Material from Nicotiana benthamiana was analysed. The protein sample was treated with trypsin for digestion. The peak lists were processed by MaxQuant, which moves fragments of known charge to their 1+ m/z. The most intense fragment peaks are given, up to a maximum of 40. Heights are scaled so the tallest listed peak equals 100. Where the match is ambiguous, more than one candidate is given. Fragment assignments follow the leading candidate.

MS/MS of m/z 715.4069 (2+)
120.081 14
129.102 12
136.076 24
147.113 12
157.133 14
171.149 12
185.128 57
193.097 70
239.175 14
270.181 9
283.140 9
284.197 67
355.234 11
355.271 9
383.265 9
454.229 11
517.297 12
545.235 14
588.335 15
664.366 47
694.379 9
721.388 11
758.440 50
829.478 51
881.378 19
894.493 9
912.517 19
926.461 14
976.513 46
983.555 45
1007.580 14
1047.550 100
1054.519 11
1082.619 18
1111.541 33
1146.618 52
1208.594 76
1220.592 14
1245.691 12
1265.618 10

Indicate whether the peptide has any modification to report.
Yes. Modification entry: oxidation on M6.

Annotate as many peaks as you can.
m/z 147.113: y1 +K
m/z 517.297: y5
m/z 588.335: y6 +A
m/z 758.440: y8 +GL
m/z 829.478: y9 +A
m/z 976.513: y10 +M[Oxidation]
m/z 1047.550: y11 +A
m/z 1146.618: y12 +V
m/z 1245.691: y13 +V
m/z 185.128: b2 +LA
m/z 284.197: b3 +V
m/z 383.265: b4 +V
m/z 129.102: y1-H2O
m/z 912.517: y10-CH4SO
m/z 983.555: y11-CH4SO
m/z 1082.619: y12-CH4SO
m/z 157.133: a2
m/z 355.271: a4
m/z 270.181: AVV internal

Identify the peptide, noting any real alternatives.
LAVVAM[Oxidation]AGLAAEGLK
ID confidence: 0.99

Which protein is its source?
Uncharacterized protein LOC104233475 (LOC104233475, A0A1U7X662, Nicotiana sylvestris), residues 243 to 257; the same sequence is also encoded elsewhere (other genes: 1).

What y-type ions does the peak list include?
y1, y5, y6, y8, y9, y10, y11, y12 and y13.

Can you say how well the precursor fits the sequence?
Computed m/z 715.4078, giving -1.3 ppm error.

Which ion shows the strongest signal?
Assignment for m/z 1047.550: y11, i.e. the last 11 residues (AMAGLAAEGLK), charge 1+.